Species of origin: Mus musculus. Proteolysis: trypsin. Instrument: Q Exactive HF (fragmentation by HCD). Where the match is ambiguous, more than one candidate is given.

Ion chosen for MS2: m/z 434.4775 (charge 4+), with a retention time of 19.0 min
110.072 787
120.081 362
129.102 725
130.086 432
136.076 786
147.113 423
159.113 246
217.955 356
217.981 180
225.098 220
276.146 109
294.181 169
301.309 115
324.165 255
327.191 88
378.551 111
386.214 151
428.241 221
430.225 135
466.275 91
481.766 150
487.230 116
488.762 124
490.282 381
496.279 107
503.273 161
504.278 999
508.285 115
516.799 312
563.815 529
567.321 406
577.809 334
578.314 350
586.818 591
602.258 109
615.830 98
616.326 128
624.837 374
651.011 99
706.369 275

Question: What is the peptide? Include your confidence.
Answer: HSVYDTTNRTGRSLK
ID confidence: very strong

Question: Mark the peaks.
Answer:
imm. H 110.072
y1-H2O+ 129.102
y1-NH3+ 130.086
imm. Y 136.076
y1+ 147.113
b2+ 225.098
b3+ 324.165
y10+++ 378.551
precursor-NH3++++ 430.225
y8++ 466.275
b4+ 487.230
y9-NH3++ 508.285
y9++ 516.799
y10++ 567.321
b5+ 602.258
y11-H2O++ 615.830
y11-NH3++ 616.326
y11++ 624.837
y12++ 706.369

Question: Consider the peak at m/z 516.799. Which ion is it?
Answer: m/z 516.799 corresponds to y9++, i.e. the last 9 residues (TNRTGRSLK), charge 2+.

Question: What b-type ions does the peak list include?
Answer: b2, b3, b4 and b5.

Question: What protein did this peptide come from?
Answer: Dystonin (Dst, Q91ZU6), residues 6580 to 6594.

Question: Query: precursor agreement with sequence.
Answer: The theoretical m/z is 434.4775, which gives an error of 0.0 ppm.